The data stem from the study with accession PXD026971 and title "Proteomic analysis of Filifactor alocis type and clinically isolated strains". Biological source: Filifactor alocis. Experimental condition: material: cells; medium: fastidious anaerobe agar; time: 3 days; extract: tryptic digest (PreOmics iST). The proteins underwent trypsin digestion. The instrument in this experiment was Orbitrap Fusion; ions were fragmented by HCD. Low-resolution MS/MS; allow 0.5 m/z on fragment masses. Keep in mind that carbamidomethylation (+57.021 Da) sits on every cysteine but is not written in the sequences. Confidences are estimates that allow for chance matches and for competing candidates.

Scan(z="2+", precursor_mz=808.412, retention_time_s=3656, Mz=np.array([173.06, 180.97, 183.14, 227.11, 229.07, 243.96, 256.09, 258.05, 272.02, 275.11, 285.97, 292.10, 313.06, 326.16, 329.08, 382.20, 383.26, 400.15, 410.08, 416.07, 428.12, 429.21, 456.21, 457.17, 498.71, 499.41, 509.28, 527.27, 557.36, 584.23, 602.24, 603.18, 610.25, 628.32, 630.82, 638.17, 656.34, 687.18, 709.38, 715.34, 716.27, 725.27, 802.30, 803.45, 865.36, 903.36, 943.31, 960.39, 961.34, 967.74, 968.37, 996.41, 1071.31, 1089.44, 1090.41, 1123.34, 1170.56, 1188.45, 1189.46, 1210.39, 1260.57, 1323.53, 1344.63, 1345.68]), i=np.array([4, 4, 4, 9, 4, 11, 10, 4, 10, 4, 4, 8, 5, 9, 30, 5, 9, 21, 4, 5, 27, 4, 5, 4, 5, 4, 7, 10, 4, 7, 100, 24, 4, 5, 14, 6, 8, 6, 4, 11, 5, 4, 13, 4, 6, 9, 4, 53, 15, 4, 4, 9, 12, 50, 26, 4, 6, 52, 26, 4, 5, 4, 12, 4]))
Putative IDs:
  DGVGVVEGTSIPTEQK (99%)
Elemental formula: C68H114N18O27
Matched intensity: 78%
Bonds covered: 11 of 15
Protein match: Sortase family protein (HMPREF0389_01364, D6GTC6)
Position in protein: 104-119
Assigned peaks: b2 (173.06); a3 (243.96); y2-17 (258.05); b3 (272.02); y2 (275.11); b4 (329.08); a5 (400.15); b5-18 (410.08); b5 (428.12); b5 isotope (429.21); b6-18 (509.28); b6 (527.27); y5-18 (584.23); y5 (602.24); y5 isotope (603.18); a7 (628.32); b7-18 (638.17); b7 (656.34); y6 (715.34); y6 isotope (716.27); y7 (802.30); y7 isotope (803.45); y8 (903.36); y9-17 (943.31); y9 (960.39); y9 isotope (961.34); b11-18 (996.41); y10 (1089.44); y10 isotope (1090.41); y11-18 (1170.56); y11 (1188.45); y11 isotope (1189.46); b14-18 (1323.53); y13 (1344.63); y13 isotope (1345.68)